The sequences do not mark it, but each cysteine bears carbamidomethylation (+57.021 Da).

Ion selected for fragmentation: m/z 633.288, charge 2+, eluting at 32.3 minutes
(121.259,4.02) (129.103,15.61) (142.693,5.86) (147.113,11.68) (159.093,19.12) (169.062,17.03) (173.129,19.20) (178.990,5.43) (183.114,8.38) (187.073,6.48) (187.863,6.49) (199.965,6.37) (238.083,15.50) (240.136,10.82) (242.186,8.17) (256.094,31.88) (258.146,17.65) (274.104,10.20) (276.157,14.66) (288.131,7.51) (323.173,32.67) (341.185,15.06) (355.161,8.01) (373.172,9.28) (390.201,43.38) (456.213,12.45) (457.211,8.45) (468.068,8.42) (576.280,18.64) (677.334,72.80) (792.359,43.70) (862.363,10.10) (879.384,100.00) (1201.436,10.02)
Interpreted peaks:
y1-H2O	129.103
y1	147.113
immonium W	159.093
b2-H2O	169.062
b2	187.073
b3-H2O	256.094
y2-H2O	258.146
b3	274.104
y2	276.157
y3-NH3	373.172
y3	390.201
b5-H2O	456.213
y4	576.280
y5	677.334
y6	792.359
y7-NH3	862.363
y7	879.384
First choice: EGSLSN(deam)TWNEK
Match probability: 0.99
Modifications: deamidation on N6; Chemical formula: C53H80N14O22; Species: Homo sapiens; Order not shown by the fragments: E1-G2

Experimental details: Species: Homo sapiens. Protease for the digest: trypsin. Fragmented using HCD.